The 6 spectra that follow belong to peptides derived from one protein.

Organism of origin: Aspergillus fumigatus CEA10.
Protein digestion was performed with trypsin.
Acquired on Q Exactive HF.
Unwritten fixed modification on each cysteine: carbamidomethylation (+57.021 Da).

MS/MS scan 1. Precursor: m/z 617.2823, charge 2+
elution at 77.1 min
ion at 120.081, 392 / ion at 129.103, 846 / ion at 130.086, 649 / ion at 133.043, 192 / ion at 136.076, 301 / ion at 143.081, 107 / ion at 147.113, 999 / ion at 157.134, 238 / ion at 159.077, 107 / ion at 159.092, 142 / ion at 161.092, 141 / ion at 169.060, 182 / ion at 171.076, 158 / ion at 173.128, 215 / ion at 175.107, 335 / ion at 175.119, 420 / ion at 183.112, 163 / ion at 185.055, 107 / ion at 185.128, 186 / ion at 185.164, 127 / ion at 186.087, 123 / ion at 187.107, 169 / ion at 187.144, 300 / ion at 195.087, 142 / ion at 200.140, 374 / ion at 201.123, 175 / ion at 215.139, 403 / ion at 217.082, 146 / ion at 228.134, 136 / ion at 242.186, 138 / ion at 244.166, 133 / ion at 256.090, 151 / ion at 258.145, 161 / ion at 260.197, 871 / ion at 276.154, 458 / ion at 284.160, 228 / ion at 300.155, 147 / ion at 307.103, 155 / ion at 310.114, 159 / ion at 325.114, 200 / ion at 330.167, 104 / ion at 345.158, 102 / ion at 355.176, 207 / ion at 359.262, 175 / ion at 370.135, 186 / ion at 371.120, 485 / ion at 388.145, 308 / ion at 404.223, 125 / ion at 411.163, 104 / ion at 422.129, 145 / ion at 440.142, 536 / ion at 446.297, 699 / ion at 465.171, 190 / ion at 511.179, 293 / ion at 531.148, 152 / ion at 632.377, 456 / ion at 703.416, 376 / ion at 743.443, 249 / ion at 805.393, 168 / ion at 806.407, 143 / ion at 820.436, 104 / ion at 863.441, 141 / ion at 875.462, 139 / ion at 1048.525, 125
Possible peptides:
1) [Gln->pyro-Glu]-QGSDCAWSVLK (confidence 99%)
Fragment annotation:
mz,ion
147.11,y1
260.20,y2
359.26,y3
446.30,y4
632.38,y5
703.42,y6
863.44,y7
169.06,b2
256.09,b3
371.12,b4
531.15,b5
129.10,y1-18
130.09,y1-17
242.19,y2-18
345.16,int AWS
133.04,C(cam) immonium
159.09,W immonium

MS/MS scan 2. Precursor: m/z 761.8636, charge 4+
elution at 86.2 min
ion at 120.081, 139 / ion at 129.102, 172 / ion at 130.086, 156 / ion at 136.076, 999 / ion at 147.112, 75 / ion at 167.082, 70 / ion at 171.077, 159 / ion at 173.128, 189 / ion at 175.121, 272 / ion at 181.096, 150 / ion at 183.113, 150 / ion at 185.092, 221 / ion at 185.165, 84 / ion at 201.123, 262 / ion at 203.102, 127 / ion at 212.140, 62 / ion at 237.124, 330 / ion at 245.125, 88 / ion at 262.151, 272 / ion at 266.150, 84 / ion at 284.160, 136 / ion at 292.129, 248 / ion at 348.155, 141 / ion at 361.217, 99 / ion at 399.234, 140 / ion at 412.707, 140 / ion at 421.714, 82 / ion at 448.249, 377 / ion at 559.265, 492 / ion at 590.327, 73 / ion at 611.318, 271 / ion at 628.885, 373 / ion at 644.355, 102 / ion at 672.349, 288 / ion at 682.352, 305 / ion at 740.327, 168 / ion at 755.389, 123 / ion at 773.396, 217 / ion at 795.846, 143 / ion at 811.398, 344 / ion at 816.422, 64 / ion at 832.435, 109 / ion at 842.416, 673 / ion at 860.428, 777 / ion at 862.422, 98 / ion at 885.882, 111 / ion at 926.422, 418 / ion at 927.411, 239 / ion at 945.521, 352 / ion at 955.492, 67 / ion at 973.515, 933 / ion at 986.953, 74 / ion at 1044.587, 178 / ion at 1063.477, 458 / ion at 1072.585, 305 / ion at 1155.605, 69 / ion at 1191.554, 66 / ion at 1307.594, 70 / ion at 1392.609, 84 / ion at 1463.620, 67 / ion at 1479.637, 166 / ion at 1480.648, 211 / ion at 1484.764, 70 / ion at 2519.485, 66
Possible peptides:
1) RLECLTSLVTTYQSSNQHDEAYSVSR (confidence 99%)
Fragment annotation:
mz,ion
175.12,y1
262.15,y2
361.22,y3
448.25,y4
611.32,y5
682.35,y6
811.40,y7
926.42,y8
1063.48,y9
1191.55,y10
1392.61,y12
1479.64,y13
740.33,y13^2+
885.88,y15^2+
399.23,b3
559.27,b4
672.35,b5
773.40,b6
860.43,b7
973.52,b8
1072.59,b9
245.13,y2-17
795.85,y14-17^2+
927.41,y16-18^2+
755.39,b6-18
842.42,b7-18
421.71,b7-18^2+
955.49,b8-18
1155.61,b10-18
644.36,a5
832.44,a7
945.52,a8
1044.59,a9
173.13,int SL-28
183.11,int SL-18
185.09,int TT-18
201.12,int SL
203.10,int TT
292.13,int YQ
136.08,Y immonium
1480.65,y13 iso1

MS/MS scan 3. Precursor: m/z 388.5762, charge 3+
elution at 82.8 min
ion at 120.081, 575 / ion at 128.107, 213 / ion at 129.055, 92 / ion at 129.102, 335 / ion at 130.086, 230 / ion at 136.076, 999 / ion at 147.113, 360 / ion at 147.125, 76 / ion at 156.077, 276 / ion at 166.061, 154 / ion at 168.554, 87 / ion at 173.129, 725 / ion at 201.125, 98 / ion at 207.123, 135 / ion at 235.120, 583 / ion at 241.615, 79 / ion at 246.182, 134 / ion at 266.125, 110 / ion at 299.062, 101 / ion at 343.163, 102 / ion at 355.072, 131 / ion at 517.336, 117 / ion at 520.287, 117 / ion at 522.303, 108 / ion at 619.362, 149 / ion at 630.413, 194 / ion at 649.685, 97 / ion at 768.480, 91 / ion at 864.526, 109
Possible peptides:
1) VTVPHLTAVVK (confidence 99%)
Fragment annotation:
mz,ion
147.11,y1
246.18,y2
173.13,y3^2+
517.34,y5
630.41,y6
864.53,y8
201.13,b2
129.10,y1-18
130.09,y1-17
520.29,int PHLTA

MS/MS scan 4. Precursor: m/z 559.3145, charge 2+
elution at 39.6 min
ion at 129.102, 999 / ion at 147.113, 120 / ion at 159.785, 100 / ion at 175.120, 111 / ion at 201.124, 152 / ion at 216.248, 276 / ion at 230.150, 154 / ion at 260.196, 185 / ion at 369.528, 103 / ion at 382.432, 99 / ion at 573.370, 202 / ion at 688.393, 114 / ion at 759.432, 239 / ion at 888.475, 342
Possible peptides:
1) TKEADAILTR (confidence 99%)
Fragment annotation:
mz,ion
175.12,y1
573.37,y5
688.39,y6
759.43,y7
888.48,y8
230.15,b2

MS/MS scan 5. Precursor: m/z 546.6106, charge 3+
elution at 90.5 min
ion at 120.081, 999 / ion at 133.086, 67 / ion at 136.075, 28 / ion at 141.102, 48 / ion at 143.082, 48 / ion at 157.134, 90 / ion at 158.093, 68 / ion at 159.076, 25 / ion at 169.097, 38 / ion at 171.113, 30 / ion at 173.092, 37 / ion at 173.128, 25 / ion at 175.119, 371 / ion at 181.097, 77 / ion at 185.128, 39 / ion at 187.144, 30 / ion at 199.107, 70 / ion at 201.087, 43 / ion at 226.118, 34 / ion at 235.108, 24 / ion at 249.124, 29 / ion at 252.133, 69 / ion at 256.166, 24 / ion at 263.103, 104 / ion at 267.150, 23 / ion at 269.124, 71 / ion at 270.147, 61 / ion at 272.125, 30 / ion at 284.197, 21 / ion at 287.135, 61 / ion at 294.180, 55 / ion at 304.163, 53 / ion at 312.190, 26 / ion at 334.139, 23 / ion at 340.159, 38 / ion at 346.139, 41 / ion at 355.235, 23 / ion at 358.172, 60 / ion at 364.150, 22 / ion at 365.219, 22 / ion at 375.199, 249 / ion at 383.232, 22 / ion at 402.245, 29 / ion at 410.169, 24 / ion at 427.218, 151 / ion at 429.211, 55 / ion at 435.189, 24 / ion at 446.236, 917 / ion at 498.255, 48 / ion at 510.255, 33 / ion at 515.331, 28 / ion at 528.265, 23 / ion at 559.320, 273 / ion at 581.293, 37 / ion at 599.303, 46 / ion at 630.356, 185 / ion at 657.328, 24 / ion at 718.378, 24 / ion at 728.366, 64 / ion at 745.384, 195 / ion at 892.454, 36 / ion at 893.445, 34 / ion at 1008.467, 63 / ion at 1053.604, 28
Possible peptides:
1) APTIDTFFDAIAAER (confidence 99%)
Fragment annotation:
mz,ion
175.12,y1
304.16,y2
375.20,y3
446.24,y4
559.32,y5
630.36,y6
745.38,y7
892.45,y8
169.10,b2
270.15,b3
383.23,b4
498.26,b5
599.30,b6
893.45,b8
1008.47,b9
158.09,y1-17
287.14,y2-17
358.17,y3-17
429.21,y4-17
252.13,b3-18
365.22,b4-18
581.29,b6-18
728.37,b7-18
141.10,a2
355.24,a4
143.08,int AA
157.13,int AI-28
171.11,int PT-28
173.09,int AE-28
181.10,int PT-18
185.13,int AI
199.11,int PT
201.09,int AE
235.11,int FD-28
249.12,int TF
256.17,int AIA
263.10,int FD
272.13,int AAE
294.18,int PTI-18
312.19,int PTI
334.14,int FDA
346.14,int DTF-18
364.15,int DTF
410.17,int FFD
427.22,int PTID
528.27,int PTIDT
120.08,F immonium

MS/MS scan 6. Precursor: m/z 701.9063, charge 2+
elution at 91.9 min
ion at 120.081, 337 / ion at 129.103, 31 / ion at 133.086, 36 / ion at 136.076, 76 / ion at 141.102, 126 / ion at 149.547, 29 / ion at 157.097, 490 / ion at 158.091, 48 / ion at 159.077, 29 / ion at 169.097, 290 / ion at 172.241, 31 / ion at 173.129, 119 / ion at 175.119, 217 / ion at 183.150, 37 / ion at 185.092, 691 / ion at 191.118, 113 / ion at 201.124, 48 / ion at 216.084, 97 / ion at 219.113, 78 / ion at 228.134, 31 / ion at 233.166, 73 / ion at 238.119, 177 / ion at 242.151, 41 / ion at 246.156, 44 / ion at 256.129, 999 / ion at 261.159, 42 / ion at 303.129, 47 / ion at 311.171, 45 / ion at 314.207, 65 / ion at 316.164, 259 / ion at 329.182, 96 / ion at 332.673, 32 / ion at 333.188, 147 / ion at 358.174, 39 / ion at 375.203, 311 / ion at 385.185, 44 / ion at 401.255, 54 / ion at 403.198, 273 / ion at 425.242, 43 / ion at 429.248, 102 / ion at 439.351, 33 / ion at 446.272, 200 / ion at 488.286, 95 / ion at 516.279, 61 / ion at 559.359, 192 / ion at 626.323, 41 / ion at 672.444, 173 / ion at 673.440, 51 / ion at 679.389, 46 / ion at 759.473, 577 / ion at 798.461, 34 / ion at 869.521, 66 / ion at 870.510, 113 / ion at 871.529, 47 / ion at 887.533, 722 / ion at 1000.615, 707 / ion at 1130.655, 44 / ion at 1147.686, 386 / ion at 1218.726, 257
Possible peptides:
1) SPAFLQSLILSAR (confidence 99%)
Fragment annotation:
mz,ion
175.12,y1
246.16,y2
333.19,y3
446.27,y4
559.36,y5
672.44,y6
759.47,y7
887.53,y8
1000.62,y9
1147.69,y10
1218.73,y11
185.09,b2
256.13,b3
403.20,b4
516.28,b5
158.09,y1-17
316.16,y3-17
429.25,y4-17
869.52,y8-18
870.51,y8-17
1130.66,y10-17
238.12,b3-18
385.19,b4-18
157.10,a2
228.13,a3
375.20,a4
488.29,a5
141.10,int PA-28
159.08,int SA
169.10,int PA
173.13,int SL-28
191.12,int AF-28
201.12,int SL
219.11,int AF
233.17,int FL-28
242.15,int LQ
261.16,int FL
311.17,int LQS-18
314.21,int SLI
329.18,int LQS
120.08,F immonium

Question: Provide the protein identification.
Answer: Nephrocystin 3-like N-terminal domain-containing protein (KXV57_000471, A0A9P8N8D5).